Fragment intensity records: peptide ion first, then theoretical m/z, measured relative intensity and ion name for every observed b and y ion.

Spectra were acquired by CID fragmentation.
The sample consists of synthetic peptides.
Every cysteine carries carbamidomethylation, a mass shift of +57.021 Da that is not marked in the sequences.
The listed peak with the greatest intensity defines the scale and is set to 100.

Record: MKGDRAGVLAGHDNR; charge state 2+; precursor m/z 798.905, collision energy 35
289.162 -> 54 [y2]
404.189 -> 2 [y3]
432.191 -> 1 [b4]
541.248 -> 1 [y4]
583.313 -> 100 [y11^2]
588.292 -> 8 [b5]
598.269 -> 8 [y5]
640.826 -> 2 [y12^2]
654.828 -> 8 [b13^2]
659.329 -> 3 [b6]
669.306 -> 17 [y6]
711.849 -> 7 [b14^2]
733.385 -> 3 [y14^2]
782.390 -> 22 [y7]
815.419 -> 4 [b8]
928.503 -> 3 [b9]
938.480 -> 8 [y9]
999.540 -> 4 [b10]
1009.517 -> 11 [y10]
1056.562 -> 4 [b11]
1193.621 -> 4 [b12]
1308.648 -> 93 [b13]
1422.691 -> 6 [b14]

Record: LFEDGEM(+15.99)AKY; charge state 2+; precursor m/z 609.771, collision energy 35
182.081 -> 7 [y1]
261.160 -> 42 [b2]
310.176 -> 13 [y2]
381.213 -> 6 [y3]
390.202 -> 14 [b3]
479.695 -> 7 [y8^2]
505.229 -> 22 [b4]
519.234 -> 64 [b9^2]
528.249 -> 14 [y4]
553.229 -> 13 [y9^2]
657.291 -> 5 [y5]
691.293 -> 7 [b6]
714.313 -> 24 [y6]
829.340 -> 41 [y7]
838.329 -> 8 [b7]
909.366 -> 31 [b8]
958.382 -> 100 [y8]
1037.461 -> 23 [b9]
1105.451 -> 7 [y9]

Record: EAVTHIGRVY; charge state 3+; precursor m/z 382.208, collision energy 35
372.711 -> 11 [y6^2]
423.235 -> 100 [y7^2]
472.769 -> 23 [y8^2]
494.272 -> 2 [y4]

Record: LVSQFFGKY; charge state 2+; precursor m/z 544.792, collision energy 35
182.081 -> 7 [y1]
213.160 -> 17 [b2]
300.192 -> 4 [b3]
310.176 -> 4 [y2]
367.198 -> 12 [y3]
428.250 -> 5 [b4]
438.716 -> 10 [y7^2]
454.255 -> 9 [b8^2]
488.250 -> 8 [y8^2]
514.266 -> 15 [y4]
575.319 -> 9 [b5]
661.334 -> 14 [y5]
722.387 -> 15 [b6]
779.409 -> 5 [b7]
789.393 -> 5 [y6]
876.425 -> 100 [y7]
907.504 -> 29 [b8]
975.493 -> 5 [y8]

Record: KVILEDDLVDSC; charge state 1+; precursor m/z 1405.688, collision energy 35
454.339 -> 3 [b4]
583.381 -> 9 [b5]
698.408 -> 18 [b6]
813.435 -> 26 [b7]
926.519 -> 33 [b8]
952.356 -> 2 [y8]
1025.588 -> 93 [b9]
1065.440 -> 4 [y9]
1140.615 -> 100 [b10]
1178.525 -> 3 [y10]
1227.647 -> 44 [b11]

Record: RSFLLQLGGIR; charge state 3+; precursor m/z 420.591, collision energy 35
175.119 -> 4 [y1]
201.627 -> 1 [y4^2]
252.650 -> 5 [b4^2]
258.169 -> 6 [y5^2]
288.203 -> 1 [y2]
309.192 -> 10 [b5^2]
322.198 -> 8 [y6^2]
345.224 -> 8 [y3]
373.221 -> 24 [b6^2]
378.740 -> 4 [y7^2]
391.209 -> 2 [b3]
402.246 -> 100 [y4]
429.763 -> 15 [b7^2]
458.274 -> 13 [b8^2]
504.293 -> 17 [b4]
508.816 -> 2 [y9^2]
515.330 -> 21 [y5]
617.377 -> 10 [b5]
643.389 -> 4 [y6]
745.436 -> 11 [b6]

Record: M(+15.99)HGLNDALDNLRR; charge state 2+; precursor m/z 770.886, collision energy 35
285.102 -> 8 [b2]
331.220 -> 2 [y2]
342.123 -> 3 [b3]
393.733 -> 2 [y6^2]
429.251 -> 8 [y7^2]
434.703 -> 3 [b8^2]
444.304 -> 6 [y3]
455.207 -> 8 [b4]
543.786 -> 14 [y9^2]
549.238 -> 6 [b10^2]
558.347 -> 100 [y4]
569.250 -> 8 [b5]
600.328 -> 11 [y10^2]
605.780 -> 6 [b11^2]
628.839 -> 21 [y11^2]
673.374 -> 9 [y5]
683.830 -> 21 [b12^2]
684.277 -> 82 [b6]
697.368 -> 11 [y12^2]
755.314 -> 12 [b7]
786.458 -> 3 [y6]
857.495 -> 83 [y7]
868.398 -> 9 [b8]
972.522 -> 5 [y8]
983.425 -> 71 [b9]
1086.565 -> 3 [y9]
1256.671 -> 3 [y11]
1366.653 -> 15 [b12]

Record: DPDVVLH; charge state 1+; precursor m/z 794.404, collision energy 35
269.161 -> 6 [y2]
328.114 -> 3 [b3]
368.229 -> 6 [y3]
427.182 -> 8 [b4]
467.298 -> 7 [y4]
526.251 -> 29 [b5]
582.325 -> 7 [y5]
639.335 -> 46 [b6]
679.377 -> 100 [y6]

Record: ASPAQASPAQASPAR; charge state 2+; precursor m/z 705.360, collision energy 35
327.166 -> 2 [b4]
343.209 -> 8 [y3]
430.241 -> 10 [y4]
455.225 -> 6 [b5]
501.278 -> 5 [y5]
526.262 -> 11 [b6]
542.281 -> 2 [y11^2]
613.294 -> 10 [b7]
626.326 -> 100 [y13^2]
629.337 -> 2 [y6]
669.842 -> 2 [y14^2]
781.384 -> 2 [b9]
797.426 -> 34 [y8]
884.458 -> 28 [y9]
909.442 -> 5 [b10]
955.496 -> 18 [y10]
980.480 -> 6 [b11]
1067.512 -> 9 [b12]
1083.554 -> 5 [y11]
1235.601 -> 1 [b14]

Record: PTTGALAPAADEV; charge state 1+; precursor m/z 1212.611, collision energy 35
541.298 -> 7 [b6]
601.283 -> 100 [y6]
612.335 -> 32 [b7]
672.320 -> 34 [y7]
709.388 -> 5 [b8]
780.425 -> 16 [b9]
785.404 -> 10 [y8]
851.462 -> 33 [b10]
856.441 -> 2 [y9]
913.463 -> 1 [y10]
966.489 -> 46 [b11]
1014.510 -> 5 [y11]
1095.532 -> 97 [b12]

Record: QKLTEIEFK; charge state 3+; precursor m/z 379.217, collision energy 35
129.084 -> 18 [b2^2]
268.658 -> 82 [y4^2]
294.181 -> 91 [y2]
300.671 -> 45 [b5^2]
357.213 -> 45 [b6^2]
370.245 -> 45 [b3]
421.735 -> 18 [b7^2]
423.224 -> 100 [y3]
504.292 -> 27 [y8^2]
536.308 -> 100 [y4]
600.335 -> 27 [b5]
665.350 -> 9 [y5]

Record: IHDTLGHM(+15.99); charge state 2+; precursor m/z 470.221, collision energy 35
166.053 -> 15 [y1]
234.116 -> 24 [b4^2]
251.150 -> 69 [b2]
303.112 -> 5 [y2]
360.134 -> 11 [y3]
366.177 -> 14 [b3]
387.698 -> 14 [b7^2]
413.679 -> 94 [y7^2]
574.265 -> 18 [y5]
580.309 -> 7 [b5]
637.330 -> 4 [b6]
689.292 -> 100 [y6]
774.389 -> 14 [b7]
826.351 -> 2 [y7]

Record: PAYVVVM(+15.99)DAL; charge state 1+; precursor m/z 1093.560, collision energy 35
332.160 -> 7 [b3]
431.229 -> 13 [b4]
465.201 -> 2 [y4]
530.297 -> 35 [b5]
564.270 -> 6 [y5]
629.366 -> 33 [b6]
663.338 -> 5 [y6]
762.407 -> 8 [y7]
776.401 -> 27 [b7]
891.428 -> 50 [b8]
925.470 -> 8 [y8]
962.465 -> 100 [b9]
996.507 -> 3 [y9]

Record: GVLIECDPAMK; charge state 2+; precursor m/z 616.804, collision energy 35
270.181 -> 27 [b3]
278.153 -> 2 [y2]
383.265 -> 19 [b4]
425.675 -> 2 [y7^2]
446.243 -> 19 [y4]
482.217 -> 14 [y8^2]
512.308 -> 18 [b5]
538.759 -> 65 [y9^2]
561.270 -> 14 [y5]
588.294 -> 4 [y10^2]
672.339 -> 8 [b6]
721.301 -> 46 [y6]
787.365 -> 15 [b7]
850.343 -> 100 [y7]
884.418 -> 1 [b8]
955.455 -> 3 [b9]
963.427 -> 43 [y8]
1076.511 -> 7 [y9]
1086.496 -> 19 [b10]